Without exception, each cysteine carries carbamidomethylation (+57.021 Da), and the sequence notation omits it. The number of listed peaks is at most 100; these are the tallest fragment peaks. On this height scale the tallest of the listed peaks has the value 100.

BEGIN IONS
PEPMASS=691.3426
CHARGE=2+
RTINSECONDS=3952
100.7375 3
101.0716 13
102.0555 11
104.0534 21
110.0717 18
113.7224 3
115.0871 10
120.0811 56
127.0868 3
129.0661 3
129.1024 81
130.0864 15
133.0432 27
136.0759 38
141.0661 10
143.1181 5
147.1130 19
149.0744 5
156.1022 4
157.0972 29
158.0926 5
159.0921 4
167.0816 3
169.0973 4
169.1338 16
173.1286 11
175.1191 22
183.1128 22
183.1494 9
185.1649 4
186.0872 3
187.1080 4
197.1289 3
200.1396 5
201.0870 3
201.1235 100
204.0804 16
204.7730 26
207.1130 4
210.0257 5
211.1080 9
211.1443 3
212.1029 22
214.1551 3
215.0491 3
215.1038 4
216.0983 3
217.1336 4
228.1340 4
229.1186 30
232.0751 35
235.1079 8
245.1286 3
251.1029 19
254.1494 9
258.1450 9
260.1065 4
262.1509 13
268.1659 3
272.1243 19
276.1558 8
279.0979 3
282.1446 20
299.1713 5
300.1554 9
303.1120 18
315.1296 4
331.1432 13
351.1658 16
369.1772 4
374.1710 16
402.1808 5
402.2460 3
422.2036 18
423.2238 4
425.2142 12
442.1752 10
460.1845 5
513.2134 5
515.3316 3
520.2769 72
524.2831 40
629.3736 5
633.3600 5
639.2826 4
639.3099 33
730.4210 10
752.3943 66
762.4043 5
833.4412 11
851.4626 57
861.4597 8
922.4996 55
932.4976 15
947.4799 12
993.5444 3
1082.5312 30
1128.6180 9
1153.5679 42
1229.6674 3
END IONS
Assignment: EVACAVLDVYSR
How sure: 99%
Elemental formula: C59H96N16O20S; Monoisotopic mass: 1380.6708 Da; Precursor error: -0.1 ppm; Matched intensity: 49%; Bond coverage: 10 of 11; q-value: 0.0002; Precursor neutral mass: 1380.671 Da
Explained peaks: 102.06 (a1), 133.04 (imm(C(cam))), 136.08 (imm(Y)), 158.09 (y1-NH3), 175.12 (y1), 187.11 (int DV-CO), 201.12 (a2), 204.08 (int AC-CO), 211.11 (b2-H2O), 215.10 (int DV), 229.12 (b2), 232.08 (int AC), 251.10 (int YS), 262.15 (y2), 282.14 (b3-H2O), 300.16 (b3), 303.11 (int ACA), 331.14 (int VAC), 402.18 (int VACA), 425.21 (y3), 442.18 (b4-H2O), 460.18 (b4), 513.21 (b5-H2O), 524.28 (y4), 639.31 (y5), 752.39 (y6), 851.46 (y7), 922.50 (y8), 1082.53 (y9), 1153.57 (y10)

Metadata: For digestion, trypsin was used. Source instrument: Q Exactive.